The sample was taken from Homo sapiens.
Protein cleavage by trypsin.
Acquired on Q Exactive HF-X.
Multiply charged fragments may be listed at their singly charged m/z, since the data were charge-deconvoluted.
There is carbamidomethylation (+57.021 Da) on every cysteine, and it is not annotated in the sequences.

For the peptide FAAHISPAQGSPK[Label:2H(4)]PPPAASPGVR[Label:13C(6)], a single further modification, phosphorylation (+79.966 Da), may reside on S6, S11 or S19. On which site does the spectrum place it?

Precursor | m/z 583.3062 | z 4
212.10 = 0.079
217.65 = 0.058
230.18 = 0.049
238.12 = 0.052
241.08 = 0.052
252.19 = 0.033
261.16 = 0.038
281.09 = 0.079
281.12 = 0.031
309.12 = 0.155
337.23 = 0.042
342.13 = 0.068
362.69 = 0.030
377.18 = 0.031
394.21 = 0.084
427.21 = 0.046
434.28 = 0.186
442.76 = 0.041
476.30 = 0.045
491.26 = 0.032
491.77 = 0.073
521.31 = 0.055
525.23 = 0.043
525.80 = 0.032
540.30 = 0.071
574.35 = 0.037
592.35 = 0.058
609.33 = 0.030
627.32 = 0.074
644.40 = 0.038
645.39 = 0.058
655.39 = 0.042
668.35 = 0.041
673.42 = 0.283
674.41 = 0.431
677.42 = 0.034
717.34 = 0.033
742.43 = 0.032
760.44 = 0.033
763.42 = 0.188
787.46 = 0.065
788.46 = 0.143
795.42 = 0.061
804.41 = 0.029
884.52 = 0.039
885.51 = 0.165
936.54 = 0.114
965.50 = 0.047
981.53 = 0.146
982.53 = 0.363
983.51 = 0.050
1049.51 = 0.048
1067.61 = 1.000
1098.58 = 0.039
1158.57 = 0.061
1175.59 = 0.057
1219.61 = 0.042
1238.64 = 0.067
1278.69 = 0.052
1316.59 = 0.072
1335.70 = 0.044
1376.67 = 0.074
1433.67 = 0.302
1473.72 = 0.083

The position is S11, as in FAAHISPAQGS[Phospho]PK[Label:2H(4)]PPPAASPGVR[Label:13C(6)]. Localization to S11 is in line with b7²⁺ at 362.69, b6 at 627.32 and b8 at 795.42; localization to S6 is not. y6 at 592.35, b13 at 1376.67 and b14 at 1473.72: consistent with S11, not with S19.

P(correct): 99%
Annotated peaks: y4²⁺ (217.65); y5²⁺ (261.16); y3 (337.23); b7²⁺ (362.69); b4 (427.21); y4 (434.28); y5 (521.31); b5 (540.30); y6 (592.35); b6 (627.32); y14-H3PO4²⁺ (655.39); y8-H2O (742.43); y8 (760.44); b8 (795.42); y10-H2O (936.54); b11-H3PO4 (1049.51); b13-H3PO4 (1278.69); b13 (1376.67); b14 (1473.72)